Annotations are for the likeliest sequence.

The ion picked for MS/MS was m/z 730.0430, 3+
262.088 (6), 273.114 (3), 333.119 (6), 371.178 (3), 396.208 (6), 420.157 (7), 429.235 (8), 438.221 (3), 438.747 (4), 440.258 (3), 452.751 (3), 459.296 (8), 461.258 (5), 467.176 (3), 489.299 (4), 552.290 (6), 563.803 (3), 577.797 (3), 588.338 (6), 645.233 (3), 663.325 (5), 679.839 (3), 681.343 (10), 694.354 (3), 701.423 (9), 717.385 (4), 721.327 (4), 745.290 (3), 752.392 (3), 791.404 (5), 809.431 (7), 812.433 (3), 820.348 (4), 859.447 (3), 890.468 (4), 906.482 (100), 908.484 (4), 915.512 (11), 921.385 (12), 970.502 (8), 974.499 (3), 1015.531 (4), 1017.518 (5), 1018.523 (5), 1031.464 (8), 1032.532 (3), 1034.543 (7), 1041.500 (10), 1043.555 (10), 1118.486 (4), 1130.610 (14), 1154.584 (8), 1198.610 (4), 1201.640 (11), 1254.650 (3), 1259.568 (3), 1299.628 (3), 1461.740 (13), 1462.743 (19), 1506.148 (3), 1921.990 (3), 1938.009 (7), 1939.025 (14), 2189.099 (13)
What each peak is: 396.21 is y8-H2O++; 552.29 is y5; 577.80 is b10++; 679.84 is y13-H2O++; 681.34 is b6-H2O; 809.43 is y8; 812.43 is b7; 906.48 is y9; 1017.52 is y10-NH3; 1018.52 is y10-NH3 13C; 1034.54 is y10; 1041.50 is b9; 1130.61 is y11-NH3; 1154.58 is b10; 1938.01 is y18; 1939.03 is y18 13C
Top hit: SYPITHIDNIQPGSIGHNPK
Posterior probability: 0.90
Molecular formula: C97H150N28O30
Calculated monoisotopic mass: 2187.1073 Da
Explained intensity: 43%
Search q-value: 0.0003
Protein match: Phosphoenolpyruvate carboxykinase (ATP) (pckA, A5FK68)
Protein positions: 326-345
Protein's organism: Flavobacterium johnsoniae
Order taken from the database: S1-Y2, P3-I7, D8-N9, G13-I15, G16-K20

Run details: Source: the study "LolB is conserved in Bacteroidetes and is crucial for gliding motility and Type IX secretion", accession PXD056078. Sample species: Flavobacterium johnsoniae. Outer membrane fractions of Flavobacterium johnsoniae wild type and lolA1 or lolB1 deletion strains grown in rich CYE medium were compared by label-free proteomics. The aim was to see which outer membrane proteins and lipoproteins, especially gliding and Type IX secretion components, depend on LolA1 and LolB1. Protease used: trypsin. For these measurements the instrument was timsTOF Pro.